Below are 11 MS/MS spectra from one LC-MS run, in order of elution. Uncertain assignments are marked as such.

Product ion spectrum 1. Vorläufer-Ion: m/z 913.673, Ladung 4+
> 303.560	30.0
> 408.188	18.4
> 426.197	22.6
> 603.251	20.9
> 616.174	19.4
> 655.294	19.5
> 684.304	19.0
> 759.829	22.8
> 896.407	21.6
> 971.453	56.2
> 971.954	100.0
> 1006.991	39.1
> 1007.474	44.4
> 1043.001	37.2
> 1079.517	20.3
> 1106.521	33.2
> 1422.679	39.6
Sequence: SSGPPPPSGSSGNEAGAGAAAPASQHPMTGTGAVQ(deam)TEAMK picked at isotope +2 (35%) or SSGPPPPSGSSGNEAGAGAAAPASQHPMTGTGAVQTEAMK picked at isotope +3 (15%)
Labelled peaks (best match): 408.188 -> b5-H2O; 426.197 -> b5; 971.954 -> y19^2; 1007.474 -> y20^2; 1043.001 -> y21^2; 1422.679 -> y14

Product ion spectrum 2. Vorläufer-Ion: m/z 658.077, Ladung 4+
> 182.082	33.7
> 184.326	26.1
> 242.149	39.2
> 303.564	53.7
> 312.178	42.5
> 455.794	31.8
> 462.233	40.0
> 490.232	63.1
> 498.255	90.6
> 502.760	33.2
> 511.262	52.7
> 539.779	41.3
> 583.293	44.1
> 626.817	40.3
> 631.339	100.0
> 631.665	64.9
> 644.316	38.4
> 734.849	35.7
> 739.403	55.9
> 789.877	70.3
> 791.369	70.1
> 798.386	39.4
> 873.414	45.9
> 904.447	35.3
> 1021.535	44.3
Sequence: M(ox)KDVPGFLQQSQSSGPGQAAVWHR picked at isotope +2 (98%)
Labelled peaks: 242.149 -> int(LQ); 312.178 -> y2; 462.233 -> a4; 490.232 -> b4; 498.255 -> y3; 502.760 -> y9-NH3^2; 511.262 -> y9^2; 539.779 -> y10^2; 583.293 -> y11^2; 626.817 -> y12^2; 644.316 -> b6; 739.403 -> y6; 789.877 -> y15-NH3^2; 791.369 -> b7; 798.386 -> y15^2; 904.447 -> b8; 1021.535 -> y9

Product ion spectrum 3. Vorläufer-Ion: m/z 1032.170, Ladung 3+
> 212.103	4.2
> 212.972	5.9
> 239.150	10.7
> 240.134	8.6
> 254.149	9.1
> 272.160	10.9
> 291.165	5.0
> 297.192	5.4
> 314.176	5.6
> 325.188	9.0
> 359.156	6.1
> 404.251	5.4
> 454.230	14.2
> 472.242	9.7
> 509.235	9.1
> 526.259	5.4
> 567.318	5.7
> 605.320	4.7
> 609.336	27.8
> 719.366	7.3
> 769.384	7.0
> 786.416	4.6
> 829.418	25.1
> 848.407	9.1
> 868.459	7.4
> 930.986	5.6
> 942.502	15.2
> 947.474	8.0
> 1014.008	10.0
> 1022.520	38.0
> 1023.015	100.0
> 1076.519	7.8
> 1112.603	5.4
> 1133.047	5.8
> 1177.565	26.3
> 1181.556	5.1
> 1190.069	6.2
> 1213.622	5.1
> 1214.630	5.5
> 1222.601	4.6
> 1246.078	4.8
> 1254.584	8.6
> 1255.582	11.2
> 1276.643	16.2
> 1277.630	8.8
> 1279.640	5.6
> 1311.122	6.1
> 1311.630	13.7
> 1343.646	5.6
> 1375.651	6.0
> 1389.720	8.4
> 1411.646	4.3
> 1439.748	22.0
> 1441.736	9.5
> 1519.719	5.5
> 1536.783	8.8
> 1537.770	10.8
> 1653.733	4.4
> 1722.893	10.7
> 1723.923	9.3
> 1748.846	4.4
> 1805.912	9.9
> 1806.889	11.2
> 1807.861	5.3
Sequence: LGTAEIEDAM(ox)ADHPSVPETAVIGYPHDIK picked at isotope +2 (90%)
Labelled peaks: 254.149 -> b3-H2O; 272.160 -> b3; 325.188 -> b4-H2O; 359.156 -> int(GTAE); 454.230 -> b5-H2O; 472.242 -> b5; 567.318 -> b6-H2O; 609.336 -> y5; 829.418 -> y7; 942.502 -> y8; 1112.603 -> y10; 1181.556 -> y22-NH3^2; 1190.069 -> y22^2; 1246.078 -> y23-NH3^2; 1254.584 -> y23^2; 1311.122 -> y24^2; 1311.630 -> y24^2 isotope; 1343.646 -> y25-CH4SO^2; 1375.651 -> y25^2; 1439.748 -> y13; 1653.733 -> b16; 1722.893 -> y16

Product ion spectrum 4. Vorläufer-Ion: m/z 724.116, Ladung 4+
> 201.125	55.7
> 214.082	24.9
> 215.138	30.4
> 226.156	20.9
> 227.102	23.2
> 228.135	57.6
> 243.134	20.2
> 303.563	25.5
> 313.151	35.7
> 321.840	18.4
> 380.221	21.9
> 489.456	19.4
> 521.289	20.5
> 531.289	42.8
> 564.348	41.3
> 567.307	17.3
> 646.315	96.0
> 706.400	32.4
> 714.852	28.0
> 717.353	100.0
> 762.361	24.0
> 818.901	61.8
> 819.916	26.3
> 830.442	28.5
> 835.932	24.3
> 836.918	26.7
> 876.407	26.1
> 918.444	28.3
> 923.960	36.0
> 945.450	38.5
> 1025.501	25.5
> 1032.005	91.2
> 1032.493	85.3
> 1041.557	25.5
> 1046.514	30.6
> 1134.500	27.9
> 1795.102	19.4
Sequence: LNYQTPGM(ox)RDHPPIPITDLADNIER picked at isotope +1 (70%) or LNYQTP(ox)GMRDHPPIPITDLADNIER picked at isotope +1 (15%)
Labelled peaks (best match): 215.138 -> int(IT); 228.135 -> b2; 243.134 -> int(IE); 531.289 -> y4; 646.315 -> y5; 717.353 -> b6; 762.361 -> b13^2; 818.901 -> b14^2; 830.442 -> y7; 923.960 -> b16^2; 1032.005 -> b18^2; 1046.514 -> y9

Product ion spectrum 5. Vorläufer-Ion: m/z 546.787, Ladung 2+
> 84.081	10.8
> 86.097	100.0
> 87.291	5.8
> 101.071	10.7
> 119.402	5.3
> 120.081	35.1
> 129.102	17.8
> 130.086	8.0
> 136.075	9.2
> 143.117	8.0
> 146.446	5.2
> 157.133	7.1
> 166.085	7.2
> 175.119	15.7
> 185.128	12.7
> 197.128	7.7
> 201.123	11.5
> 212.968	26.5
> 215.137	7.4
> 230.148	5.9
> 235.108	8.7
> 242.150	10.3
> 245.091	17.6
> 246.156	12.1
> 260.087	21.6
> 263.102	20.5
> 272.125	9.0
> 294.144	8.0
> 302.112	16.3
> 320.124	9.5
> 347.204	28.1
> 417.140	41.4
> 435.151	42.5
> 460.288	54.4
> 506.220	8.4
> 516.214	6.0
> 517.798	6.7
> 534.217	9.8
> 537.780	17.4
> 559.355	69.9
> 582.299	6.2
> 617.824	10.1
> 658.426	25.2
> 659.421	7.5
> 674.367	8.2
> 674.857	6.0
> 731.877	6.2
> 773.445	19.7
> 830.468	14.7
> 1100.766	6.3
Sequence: (fo)-FSGDVVLTAR (85%)
Labelled peaks: 86.097 -> immonium L/I; 120.081 -> immonium F; 175.119 -> y1; 197.128 -> int(LT-H2O); 215.137 -> int(LT); 235.108 -> a2; 245.091 -> b2-H2O; 246.156 -> y2; 260.087 -> int(SGD); 263.102 -> b2; 272.125 -> int(GDV); 302.112 -> b3-H2O; 320.124 -> b3; 347.204 -> y3; 417.140 -> b4-H2O; 435.151 -> b4; 460.288 -> y4; 506.220 -> a5; 516.214 -> b5-H2O; 534.217 -> b5; 537.780 -> precursor-H2O^2; 559.355 -> y5; 658.426 -> y6; 773.445 -> y7; 830.468 -> y8

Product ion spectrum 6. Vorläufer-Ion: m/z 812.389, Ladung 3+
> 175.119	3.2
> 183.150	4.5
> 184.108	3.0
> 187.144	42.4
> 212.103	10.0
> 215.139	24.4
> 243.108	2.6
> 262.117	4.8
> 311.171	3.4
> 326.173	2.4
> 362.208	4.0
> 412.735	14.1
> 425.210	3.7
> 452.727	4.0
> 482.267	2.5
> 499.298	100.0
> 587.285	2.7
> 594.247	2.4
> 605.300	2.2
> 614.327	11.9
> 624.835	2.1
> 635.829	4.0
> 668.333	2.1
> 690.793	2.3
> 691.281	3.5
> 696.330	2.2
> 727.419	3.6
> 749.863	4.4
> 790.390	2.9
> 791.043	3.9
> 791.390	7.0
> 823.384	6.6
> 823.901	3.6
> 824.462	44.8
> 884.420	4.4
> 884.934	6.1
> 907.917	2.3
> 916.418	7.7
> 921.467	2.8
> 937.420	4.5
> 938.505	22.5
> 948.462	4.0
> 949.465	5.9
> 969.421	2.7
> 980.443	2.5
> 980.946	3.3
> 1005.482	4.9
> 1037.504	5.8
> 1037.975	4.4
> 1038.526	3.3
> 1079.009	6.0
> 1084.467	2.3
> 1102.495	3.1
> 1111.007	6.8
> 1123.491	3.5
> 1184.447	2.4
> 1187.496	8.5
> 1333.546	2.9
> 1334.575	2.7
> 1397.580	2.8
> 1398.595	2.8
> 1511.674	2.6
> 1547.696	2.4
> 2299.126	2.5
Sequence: not identified

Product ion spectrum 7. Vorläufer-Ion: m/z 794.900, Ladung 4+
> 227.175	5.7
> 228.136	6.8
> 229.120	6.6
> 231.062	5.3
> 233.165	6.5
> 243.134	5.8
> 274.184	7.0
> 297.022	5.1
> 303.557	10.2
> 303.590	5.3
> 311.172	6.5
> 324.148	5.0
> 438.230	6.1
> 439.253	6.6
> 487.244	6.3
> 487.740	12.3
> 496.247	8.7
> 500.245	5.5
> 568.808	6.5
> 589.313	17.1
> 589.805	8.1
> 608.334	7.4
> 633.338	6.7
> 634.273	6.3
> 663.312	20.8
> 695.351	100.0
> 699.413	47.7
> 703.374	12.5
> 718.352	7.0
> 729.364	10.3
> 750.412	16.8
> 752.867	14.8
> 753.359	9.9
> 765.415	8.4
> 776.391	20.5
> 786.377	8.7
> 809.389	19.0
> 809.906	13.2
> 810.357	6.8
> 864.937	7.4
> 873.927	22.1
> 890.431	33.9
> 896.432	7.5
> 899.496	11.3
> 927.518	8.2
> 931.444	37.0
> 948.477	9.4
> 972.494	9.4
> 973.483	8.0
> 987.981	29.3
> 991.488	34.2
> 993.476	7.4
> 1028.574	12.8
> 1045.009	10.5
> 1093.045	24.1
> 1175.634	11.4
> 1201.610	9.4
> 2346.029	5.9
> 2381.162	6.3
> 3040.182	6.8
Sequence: RLDDYLNTPLLDEIDPDSTEELTVSRR picked at isotope +1 (90%)
Labelled peaks: 227.175 -> int(LL); 231.062 -> int(DD); 243.134 -> int(EI); 439.253 -> int(PLLD); 487.244 -> b8-H2O^2; 487.740 -> b8-NH3^2; 496.247 -> b8^2; 500.245 -> b4; 589.313 -> y10^2; 663.312 -> b5; 695.351 -> y12^2; 752.867 -> y13^2; 776.391 -> b6; 864.937 -> y15-H2O^2; 873.927 -> y15^2; 890.431 -> b7; 931.444 -> y16^2; 972.494 -> y8-NH3; 973.483 -> b8-H2O; 987.981 -> y17^2; 991.488 -> b8; 1093.045 -> y19^2; 1201.610 -> b10

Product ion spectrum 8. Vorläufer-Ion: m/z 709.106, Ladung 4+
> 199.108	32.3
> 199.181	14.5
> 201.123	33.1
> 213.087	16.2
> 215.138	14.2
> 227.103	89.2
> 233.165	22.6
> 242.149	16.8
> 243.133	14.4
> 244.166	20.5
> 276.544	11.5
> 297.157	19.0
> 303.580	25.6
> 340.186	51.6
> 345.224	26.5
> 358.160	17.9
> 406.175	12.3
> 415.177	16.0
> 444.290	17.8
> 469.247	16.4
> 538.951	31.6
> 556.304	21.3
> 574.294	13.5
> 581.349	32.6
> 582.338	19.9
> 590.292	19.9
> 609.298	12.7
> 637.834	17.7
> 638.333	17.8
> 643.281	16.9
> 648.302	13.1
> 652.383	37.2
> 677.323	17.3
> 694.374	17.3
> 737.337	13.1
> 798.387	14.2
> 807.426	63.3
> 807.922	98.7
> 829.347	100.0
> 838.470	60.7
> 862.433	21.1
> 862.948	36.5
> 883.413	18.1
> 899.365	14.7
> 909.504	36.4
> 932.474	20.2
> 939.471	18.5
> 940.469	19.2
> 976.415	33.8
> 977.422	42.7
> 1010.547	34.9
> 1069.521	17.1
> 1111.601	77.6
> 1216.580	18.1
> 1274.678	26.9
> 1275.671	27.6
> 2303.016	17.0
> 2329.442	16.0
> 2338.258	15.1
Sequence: C(pam)PAQTAADFLQPELYTTAWAHVAVR picked at isotope +3 (98%)
Labelled peaks: 199.108 -> int(PE-CO); 215.138 -> int(EL-CO); 227.103 -> int(PE); 242.149 -> int(LQ); 243.133 -> int(EL); 297.157 -> int(PAQ); 340.186 -> int(PEL); 345.224 -> y3; 444.290 -> y4; 556.304 -> y10^2; 581.349 -> y5; 637.834 -> y11^2; 638.333 -> y11^2 isotope; 643.281 -> b6; 652.383 -> y6; 694.374 -> y12^2; 807.426 -> y14^2; 807.922 -> y14^2 isotope; 829.347 -> b8; 838.470 -> y7; 862.433 -> y15-H2O^2; 862.948 -> y15-NH3^2; 909.504 -> y8; 976.415 -> b9; 977.422 -> b9 isotope; 1010.547 -> y9; 1111.601 -> y10; 1274.678 -> y11; 1275.671 -> y11 isotope

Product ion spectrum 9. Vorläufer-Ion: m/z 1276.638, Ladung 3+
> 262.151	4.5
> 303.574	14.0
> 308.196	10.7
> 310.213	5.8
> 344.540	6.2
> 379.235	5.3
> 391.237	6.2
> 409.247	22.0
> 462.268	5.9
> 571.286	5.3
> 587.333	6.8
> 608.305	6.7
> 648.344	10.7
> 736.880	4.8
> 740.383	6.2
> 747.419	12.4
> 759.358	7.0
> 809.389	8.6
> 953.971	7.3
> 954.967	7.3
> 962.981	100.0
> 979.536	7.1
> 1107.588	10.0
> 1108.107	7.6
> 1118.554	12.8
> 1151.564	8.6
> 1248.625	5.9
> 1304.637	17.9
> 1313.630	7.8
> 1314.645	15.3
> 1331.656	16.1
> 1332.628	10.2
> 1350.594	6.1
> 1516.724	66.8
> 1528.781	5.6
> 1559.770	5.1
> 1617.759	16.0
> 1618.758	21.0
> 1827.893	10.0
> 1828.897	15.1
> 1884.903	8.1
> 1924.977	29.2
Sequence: SN(deam)GLGPVLSGNTAYPVISC(pam)PPLTPDWGAQDVWSSLR picked at isotope +1 (50%) or SNGLGPVLSGNTAYPVISC(pam)PPLTPDWGAQDVWSSLR picked at isotope +2 (35%)
Labelled peaks (best match): 308.196 -> int(PPL); 310.213 -> int(PVL); 409.247 -> int(PPLT); 462.268 -> y4; 608.305 -> b7-H2O; 648.344 -> y5; 747.419 -> y6; 809.389 -> y14^2; 953.971 -> y17-H2O^2; 962.981 -> y17^2; 1118.554 -> y10; 1151.564 -> b13-H2O; 1304.637 -> y11; 1314.645 -> b14-H2O; 1332.628 -> b14; 1516.724 -> y13; 1528.781 -> b16; 1617.759 -> y14; 1618.758 -> y14 isotope; 1827.893 -> y16; 1828.897 -> y16 isotope; 1884.903 -> b19-H2O; 1924.977 -> y17

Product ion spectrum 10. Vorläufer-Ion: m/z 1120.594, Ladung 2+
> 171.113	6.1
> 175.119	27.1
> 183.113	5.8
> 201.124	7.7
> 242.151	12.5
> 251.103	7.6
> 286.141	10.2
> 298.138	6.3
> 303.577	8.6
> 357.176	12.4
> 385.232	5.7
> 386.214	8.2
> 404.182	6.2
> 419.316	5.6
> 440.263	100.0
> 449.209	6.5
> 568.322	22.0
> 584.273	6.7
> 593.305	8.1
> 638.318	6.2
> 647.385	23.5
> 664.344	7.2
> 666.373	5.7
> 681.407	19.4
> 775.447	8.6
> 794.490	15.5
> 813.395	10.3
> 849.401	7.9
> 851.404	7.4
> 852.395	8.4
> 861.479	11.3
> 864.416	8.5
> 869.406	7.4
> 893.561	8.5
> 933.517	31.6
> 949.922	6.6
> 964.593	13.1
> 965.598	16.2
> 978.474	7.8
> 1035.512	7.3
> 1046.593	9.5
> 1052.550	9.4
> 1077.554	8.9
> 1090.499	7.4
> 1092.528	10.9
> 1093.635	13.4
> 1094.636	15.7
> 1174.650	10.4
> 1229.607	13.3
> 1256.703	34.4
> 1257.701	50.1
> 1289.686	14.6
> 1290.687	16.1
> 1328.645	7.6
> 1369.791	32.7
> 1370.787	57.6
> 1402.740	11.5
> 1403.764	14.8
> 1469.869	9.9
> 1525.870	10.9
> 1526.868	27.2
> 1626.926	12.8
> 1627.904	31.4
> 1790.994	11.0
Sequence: GLDYYTGVIYEAVLLQPPAR picked at isotope +2 (99%)
Labelled peaks: 171.113 -> b2; 175.119 -> y1; 286.141 -> b3; 440.263 -> y4; 449.209 -> b4; 568.322 -> y5; 681.407 -> y6; 794.490 -> y7; 851.404 -> b8-H2O; 869.406 -> b8; 893.561 -> y8; 964.593 -> y9; 965.598 -> y9 isotope; 1093.635 -> y10; 1094.636 -> y10 isotope; 1256.703 -> y11; 1257.701 -> y11 isotope; 1369.791 -> y12; 1370.787 -> y12 isotope; 1525.870 -> y14; 1526.868 -> y14 isotope; 1626.926 -> y15

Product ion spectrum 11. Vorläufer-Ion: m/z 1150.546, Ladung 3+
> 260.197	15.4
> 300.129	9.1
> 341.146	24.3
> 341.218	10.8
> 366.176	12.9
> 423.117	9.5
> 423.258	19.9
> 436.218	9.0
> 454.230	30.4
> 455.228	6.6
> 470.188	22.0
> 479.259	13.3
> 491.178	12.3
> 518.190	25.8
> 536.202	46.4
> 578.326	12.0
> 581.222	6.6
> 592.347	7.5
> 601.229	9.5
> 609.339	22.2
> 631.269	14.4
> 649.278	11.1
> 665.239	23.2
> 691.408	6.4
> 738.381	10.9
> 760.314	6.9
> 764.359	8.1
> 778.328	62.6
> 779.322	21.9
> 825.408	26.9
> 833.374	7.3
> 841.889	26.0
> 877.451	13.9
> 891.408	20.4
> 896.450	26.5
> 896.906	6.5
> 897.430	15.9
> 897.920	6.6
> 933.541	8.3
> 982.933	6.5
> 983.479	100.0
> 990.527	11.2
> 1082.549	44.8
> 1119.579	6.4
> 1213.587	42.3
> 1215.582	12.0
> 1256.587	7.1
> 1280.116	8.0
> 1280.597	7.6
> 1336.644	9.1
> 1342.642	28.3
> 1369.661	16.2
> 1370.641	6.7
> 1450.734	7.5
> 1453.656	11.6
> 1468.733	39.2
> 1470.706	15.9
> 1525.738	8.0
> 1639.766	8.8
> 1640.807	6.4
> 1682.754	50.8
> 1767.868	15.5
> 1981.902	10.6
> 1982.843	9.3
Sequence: LPSC(triox)SLEIIDHIVGNQPDQEMVSASEWYLK (80%)
Labelled peaks: 260.197 -> y2; 300.129 -> int(GNQ); 341.146 -> int(QPD); 366.176 -> int(IDH); 423.117 -> int(PSC(triox)S); 423.258 -> y3; 470.188 -> int(PDQE); 479.259 -> int(IIDH); 518.190 -> b5-H2O; 536.202 -> b5; 601.229 -> int(PDQEM); 609.339 -> y4; 631.269 -> b6-H2O; 649.278 -> b6; 665.239 -> int(PSC(triox)SLE); 738.381 -> y5; 760.314 -> b7-H2O; 778.328 -> b7; 825.408 -> y6; 833.374 -> y14-NH3^2; 841.889 -> y14^2; 891.408 -> b8; 896.450 -> y7; 896.906 -> y15-H2O^2; 982.933 -> y17-NH3^2; 983.479 -> y8; 1082.549 -> y9; 1213.587 -> y10; 1256.587 -> b11; 1280.116 -> y22^2; 1336.644 -> y23^2; 1342.642 -> y11; 1369.661 -> b12; 1450.734 -> b13-H2O; 1453.656 -> y12-NH3; 1468.733 -> b13; 1470.706 -> y12; 1525.738 -> b14; 1682.754 -> y14; 1767.868 -> b16; 1981.902 -> y17

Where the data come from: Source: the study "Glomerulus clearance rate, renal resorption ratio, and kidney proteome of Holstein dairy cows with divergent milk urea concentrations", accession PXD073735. Sample origin: Bos taurus. The sample was digested using trypsin. What were the spectra measured on? Q Exactive HF.